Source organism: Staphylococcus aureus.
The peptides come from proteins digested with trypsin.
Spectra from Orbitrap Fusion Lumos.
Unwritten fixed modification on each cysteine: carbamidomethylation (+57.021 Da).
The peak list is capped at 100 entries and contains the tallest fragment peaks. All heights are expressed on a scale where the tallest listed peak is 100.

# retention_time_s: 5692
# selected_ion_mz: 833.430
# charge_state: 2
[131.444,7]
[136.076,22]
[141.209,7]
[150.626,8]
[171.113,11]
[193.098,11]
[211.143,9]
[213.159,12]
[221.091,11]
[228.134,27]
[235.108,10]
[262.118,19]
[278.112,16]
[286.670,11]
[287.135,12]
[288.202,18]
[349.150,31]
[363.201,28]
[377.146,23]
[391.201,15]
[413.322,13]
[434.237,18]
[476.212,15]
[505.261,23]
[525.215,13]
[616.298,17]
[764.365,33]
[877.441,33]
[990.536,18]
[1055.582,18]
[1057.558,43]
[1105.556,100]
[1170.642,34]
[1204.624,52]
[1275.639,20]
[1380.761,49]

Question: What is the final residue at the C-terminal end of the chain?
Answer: Lysine [K].

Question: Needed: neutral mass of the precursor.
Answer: 1664.845 Da, the result of (m/z minus 1.00728) times 2.

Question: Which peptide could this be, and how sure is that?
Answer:
1. LGGYAVDLLMQGETAK, 99%

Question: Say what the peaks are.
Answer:
mz,ion
136.08,Imm-Y
171.11,b2+
193.10,int. GY-CO
221.09,int. GY
228.13,b3+
235.11,int. YA
278.11,int. GGY
349.15,int. GGYA
363.20,a4+
391.20,b4+
505.26,y5+
616.30,y6-NH3+
764.37,y7+
877.44,y8+
990.54,y9+
1105.56,y10+
1204.62,y11+
1275.64,y12+

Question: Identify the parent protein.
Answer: ATP-dependent 6-phosphofructokinase (pfkA, P65694), residues 269 to 284.

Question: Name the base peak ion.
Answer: Peak m/z 1105.556 -> y10+: the last 10 residues (DLLMQGETAK), charge 1+.

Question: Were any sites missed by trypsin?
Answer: No.